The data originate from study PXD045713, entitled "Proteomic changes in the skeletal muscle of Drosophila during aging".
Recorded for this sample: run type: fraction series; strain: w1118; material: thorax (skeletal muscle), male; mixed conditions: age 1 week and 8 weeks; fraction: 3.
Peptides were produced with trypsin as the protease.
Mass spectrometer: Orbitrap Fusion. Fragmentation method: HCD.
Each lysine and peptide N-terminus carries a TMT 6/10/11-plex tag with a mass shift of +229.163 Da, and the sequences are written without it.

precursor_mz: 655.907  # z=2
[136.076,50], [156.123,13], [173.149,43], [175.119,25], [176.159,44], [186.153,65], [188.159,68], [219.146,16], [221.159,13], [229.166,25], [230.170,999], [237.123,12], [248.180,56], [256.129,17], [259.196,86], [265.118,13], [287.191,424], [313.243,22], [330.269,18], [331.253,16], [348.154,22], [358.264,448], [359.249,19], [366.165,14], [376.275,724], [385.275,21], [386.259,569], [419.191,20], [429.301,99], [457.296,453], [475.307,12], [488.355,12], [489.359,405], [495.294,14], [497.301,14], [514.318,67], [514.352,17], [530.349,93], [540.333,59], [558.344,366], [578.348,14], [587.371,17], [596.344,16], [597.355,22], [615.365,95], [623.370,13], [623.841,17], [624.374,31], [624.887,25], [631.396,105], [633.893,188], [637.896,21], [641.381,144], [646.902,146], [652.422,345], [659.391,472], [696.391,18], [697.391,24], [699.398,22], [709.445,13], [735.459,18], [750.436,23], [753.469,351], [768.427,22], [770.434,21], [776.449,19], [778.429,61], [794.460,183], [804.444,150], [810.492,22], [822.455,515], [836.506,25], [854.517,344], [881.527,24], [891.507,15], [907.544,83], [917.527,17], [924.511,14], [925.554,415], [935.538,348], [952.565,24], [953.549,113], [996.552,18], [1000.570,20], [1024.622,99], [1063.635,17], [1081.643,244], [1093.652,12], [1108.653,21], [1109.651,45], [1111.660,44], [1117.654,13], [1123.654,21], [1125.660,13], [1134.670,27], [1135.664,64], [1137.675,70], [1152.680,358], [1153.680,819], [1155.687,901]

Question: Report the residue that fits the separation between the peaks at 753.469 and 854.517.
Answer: A difference of 101.048 is observed; it matches threonine (T), residue mass 101.048.

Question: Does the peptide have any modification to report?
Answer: None to report.

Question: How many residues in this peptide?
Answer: The peptide has 8 residues.

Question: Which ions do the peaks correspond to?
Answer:
m/z 136.076: immonium Y
m/z 230.170: tag ion
m/z 237.123: TY-CO internal
m/z 259.196: a1
m/z 265.118: TY internal
m/z 287.191: b1
m/z 348.154: TTY-H2O internal
m/z 358.264: a2
m/z 359.249: y1-NH3
m/z 366.165: TTY internal
m/z 376.275: y1
m/z 386.259: b2
m/z 429.301: a3
m/z 457.296: b3
m/z 489.359: y2
m/z 530.349: a4
m/z 540.333: b4-H2O
m/z 558.344: b4
m/z 631.396: a5
m/z 641.381: b5-H2O
m/z 646.902: parent-H2O^2
m/z 652.422: y3
m/z 659.391: b5
m/z 735.459: y4-H2O
m/z 753.469: y4
m/z 794.460: a6
m/z 804.444: b6-H2O
m/z 822.455: b6
m/z 836.506: y5-H2O
m/z 854.517: y5
m/z 907.544: y6-H2O
m/z 917.527: b7-H2O
m/z 925.554: y6
m/z 935.538: b7
m/z 1024.622: y7

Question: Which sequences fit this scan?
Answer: GVATTYLK (very strong)

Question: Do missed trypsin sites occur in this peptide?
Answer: No.